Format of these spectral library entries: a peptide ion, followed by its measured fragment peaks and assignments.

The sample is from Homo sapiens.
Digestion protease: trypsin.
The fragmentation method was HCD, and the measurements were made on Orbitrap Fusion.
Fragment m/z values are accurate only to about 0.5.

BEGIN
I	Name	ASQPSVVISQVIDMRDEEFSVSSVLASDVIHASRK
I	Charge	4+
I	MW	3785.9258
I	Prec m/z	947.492
mass|abundance|Ion
1168.36|100|
1073.99|30|
1040.66|20|y28 3+
1003.34|18|
876.62|15|
1135.98|13|
904.06|13|
1041.48|9|
1106.88|8|
269.28|5|b3-H2O
1083.66|5|y10
1162.00|5|
586.53|5|
1196.67|4|y11
383.41|4|
598.72|4|
1012.70|4|y9
822.55|4|
1162.79|4|
284.33|4|
714.58|3|
1205.31|3|
1232.89|3|
973.93|3|y26 3+
1504.49|3|
898.38|3|
185.27|3|
1327.70|3|
452.43|3|
141.21|3|b2-H2O
551.52|2|
266.40|2|
711.58|2|y6
931.61|2|
1503.56|2|y27 2+
496.56|2|
810.62|2|y7
287.37|2|b3
1346.41|2|y24 2+
159.17|2|b2
926.62|2|
355.40|2|
735.70|2|
599.57|2|
552.48|2|
461.49|2|
813.63|2|
821.87|2|
1347.43|2|
1396.87|2|
129.23|2|
494.44|2|
395.41|2|
339.35|2|
1560.94|2|
216.27|2|
384.39|2|
406.03|1|
1559.99|1|
542.62|1|
1295.80|1|
1469.73|1|
1395.96|1|
1231.96|1|
END
ID confidence: secure

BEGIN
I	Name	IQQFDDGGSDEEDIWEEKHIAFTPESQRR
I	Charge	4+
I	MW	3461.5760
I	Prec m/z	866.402
mass|abundance|Ion
857.66|100|
1068.91|74|
1032.19|62|y26 3+
242.13|54|b2
906.42|52|y23 3+
957.75|47|y15 2+
546.40|36|y4
833.98|32|
716.88|30|
671.55|29|y11 2+
982.91|28|y25 3+
1074.71|27|y27 3+ or y9-NH3
800.85|26|
944.69|26|y24 3+
1063.15|25|
1014.26|23|y16 2+
129.10|23|
1105.64|22|
1432.74|22|
1200.80|21|y19 2+
1071.73|21|y17 2+
131.10|19|
370.30|19|b3
136.17|17|
1358.90|17|y23 2+
229.14|17|
1201.59|16|
1258.67|15|
602.63|15|
225.21|15|b2-NH3
1136.26|15|y18 2+
983.56|15|
735.53|15|y12 2+
1473.91|14|y25 2+
231.10|14|
677.00|13|
958.63|13|
603.34|13|
1373.69|13|
758.08|12|y18 3+
299.18|12|
240.21|12|
175.15|12|y1
1111.74|12|
1248.64|12|
1302.36|11|
1433.76|11|
1330.36|11|y22 2+
318.12|10|
386.64|10|
771.64|10|
1417.24|10|
616.41|10|
638.89|10|y15 3+
772.41|10|
1149.77|9|
1272.66|9|
1359.63|9|
1104.58|9|
374.10|9|
159.06|9|W immonium
799.72|9|
1137.16|9|
1416.49|8|y24 2+
END
ID confidence: secure

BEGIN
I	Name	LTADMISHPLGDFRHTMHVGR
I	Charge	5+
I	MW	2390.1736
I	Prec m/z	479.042
mass|abundance|Ion
762.07|100|y13 2+
570.95|55|y9 2+
763.01|37|
682.37|29|y6-H2O
120.21|26|F immonium
187.20|25|a2
145.10|24|
249.15|23|
874.12|21|y15 2+
277.14|19|
583.28|17|y15 3+
225.17|15|
656.98|14|y11 2+
470.33|14|
571.91|14|
197.20|14|b2-H2O
143.12|13|
380.97|13|
142.18|12|
875.06|11|
702.91|11|y18 3+
830.63|11|y14 2+
508.50|10|y13 3+
215.21|10|b2
713.58|10|y12 2+
753.16|9|
811.44|8|
553.86|8|
219.12|8|
493.79|8|
217.22|7|
331.27|7|y3
307.17|7|
754.03|6|
383.20|6|b4-H2O
494.46|6|
664.44|6|y17 3+
567.30|5|
468.31|5|y4
620.73|5|y16 3+
621.44|5|
658.12|5|
831.47|5|
381.73|4|
469.36|4|
320.20|4|
966.43|4|b9
986.46|4|
837.39|4|y7
930.60|4|y16 2+
1037.47|3|
967.37|3|b9 iso1
931.57|2|
1133.54|2|
987.47|2|
1036.50|2|
1038.51|1|
END
ID confidence: secure

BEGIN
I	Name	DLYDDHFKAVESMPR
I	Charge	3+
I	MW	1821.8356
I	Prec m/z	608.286
mass|abundance|Ion
201.13|100|a2
798.11|77|y13 2+
136.10|54|Y immonium
716.49|29|y12 2+
599.03|28|
789.48|27|y7
129.14|26|
283.13|23|
805.36|23|
229.08|22|b2
619.29|22|y5
904.41|21|
798.93|19|
175.14|19|y1
311.13|19|
532.36|18|
490.21|18|y4
973.50|17|
485.21|17|
917.49|16|y8
806.40|16|
804.41|14|
675.39|14|
676.36|14|
284.15|14|
120.19|14|F immonium
312.14|13|
899.41|12|
272.21|12|y2
601.19|12|y10 2+ or y5-H2O
599.96|11|
243.19|11|
718.38|11|y6
659.36|11|
477.27|11|
851.48|10|
905.40|10|
903.48|10|
575.46|10|
1064.53|10|y9
539.37|9|
788.59|9|
810.45|9|
130.07|9|
486.31|8|
589.66|8|
159.08|8|
488.72|8|
972.52|8|
368.14|7|
430.31|7|
1028.52|7|
357.21|6|
316.28|5|
300.18|5|
1065.50|5|y9 iso1
1036.57|4|
1051.56|4|
1077.46|3|a9
1105.56|3|b9
1133.71|2|
1126.60|2|
1106.44|2|b9 iso1
1196.63|2|
END
ID confidence: secure